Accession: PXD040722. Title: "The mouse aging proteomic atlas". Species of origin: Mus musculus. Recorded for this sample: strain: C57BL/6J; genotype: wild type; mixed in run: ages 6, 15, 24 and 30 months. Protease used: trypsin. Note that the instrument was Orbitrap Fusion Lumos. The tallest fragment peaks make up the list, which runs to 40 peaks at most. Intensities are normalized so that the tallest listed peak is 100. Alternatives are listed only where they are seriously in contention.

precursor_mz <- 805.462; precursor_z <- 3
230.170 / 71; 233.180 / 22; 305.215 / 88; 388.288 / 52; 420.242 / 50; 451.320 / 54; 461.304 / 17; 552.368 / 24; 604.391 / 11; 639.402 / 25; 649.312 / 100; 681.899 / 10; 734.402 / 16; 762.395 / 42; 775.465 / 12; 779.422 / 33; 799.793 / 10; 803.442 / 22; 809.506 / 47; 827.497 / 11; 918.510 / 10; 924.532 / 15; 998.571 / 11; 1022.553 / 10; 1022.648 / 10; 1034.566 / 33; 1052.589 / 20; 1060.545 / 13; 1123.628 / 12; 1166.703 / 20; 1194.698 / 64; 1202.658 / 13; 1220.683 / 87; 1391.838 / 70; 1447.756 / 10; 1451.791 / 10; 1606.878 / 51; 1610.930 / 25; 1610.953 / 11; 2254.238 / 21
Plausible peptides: {"[+304.2071]-DNDLK[+304.2071]PAGADLGSTK[+304.2071]": "99%"}
Chemical formula: C86[13C]21H179N21[15N]6O34; Calculated mass: 2413.3634 Da; Intensity explained: 58%; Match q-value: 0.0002; Precursor neutral mass: 2413.364 Da; Order not shown by the fragments: N2-D3, G8-A9, L11-G12
Fragment matches: 305.215 (cleaved tag) | 420.242 (b_1) | 451.320 (y_1) | 552.368 (y_2) | 639.402 (y_3) | 649.312 (b_3) | 681.899 (b_7++) | 734.402 (a_4) | 762.395 (b_4) | 775.465 (int. NDLK[+304.2071]) | 799.793 (p-NH3+++) | 803.442 (b_10++) | 809.506 (y_5) | 924.532 (y_6) | 1052.589 (y_8) | 1123.628 (y_9) | 1166.703 (a_5) | 1194.698 (b_5) | 1220.683 (y_10)